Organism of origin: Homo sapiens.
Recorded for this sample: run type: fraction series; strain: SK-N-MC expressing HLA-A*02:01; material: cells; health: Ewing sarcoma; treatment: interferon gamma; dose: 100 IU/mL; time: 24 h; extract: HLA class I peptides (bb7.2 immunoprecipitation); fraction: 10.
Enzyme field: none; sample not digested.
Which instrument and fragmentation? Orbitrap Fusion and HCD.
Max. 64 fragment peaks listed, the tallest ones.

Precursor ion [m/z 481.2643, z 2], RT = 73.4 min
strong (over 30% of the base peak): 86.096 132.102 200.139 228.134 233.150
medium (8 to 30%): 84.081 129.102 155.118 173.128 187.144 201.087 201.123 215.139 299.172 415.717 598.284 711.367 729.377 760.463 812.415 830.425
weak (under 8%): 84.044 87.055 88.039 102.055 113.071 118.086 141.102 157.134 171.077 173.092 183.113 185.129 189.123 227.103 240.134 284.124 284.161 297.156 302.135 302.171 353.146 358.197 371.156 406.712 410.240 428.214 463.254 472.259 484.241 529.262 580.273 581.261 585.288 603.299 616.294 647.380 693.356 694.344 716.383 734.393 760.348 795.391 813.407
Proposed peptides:
#1 NIAETSLTI: 0.50
#2 NIAETSITI: 0.50
I/L variants: identical fragment masses.
Observed mass: 960.514 Da
Peak identities for the leading candidate:
mz,ion
84.044,immonium E-H2O
86.096,immonium L/I
87.055,a1
102.055,immonium E
132.102,y1
157.134,IA-CO internal
173.092,AE-CO internal
173.128,SL-CO internal
183.113,SL-H2O internal
185.129,IA internal
200.139,a2
201.087,AE internal
201.123,SL internal
215.139,y2-H2O
228.134,b2
233.150,y2
284.124,AET-H2O internal
284.161,TSL-H2O internal
299.172,b3
302.135,AET internal
302.171,TSL internal
428.214,b4
472.259,parent-H2O²⁺
529.262,b5
598.284,b6-H2O
616.294,b6
711.367,b7-H2O
716.383,y7-H2O
729.377,b7
734.393,y7
812.415,b8-H2O
813.407,b8-NH3
830.425,b8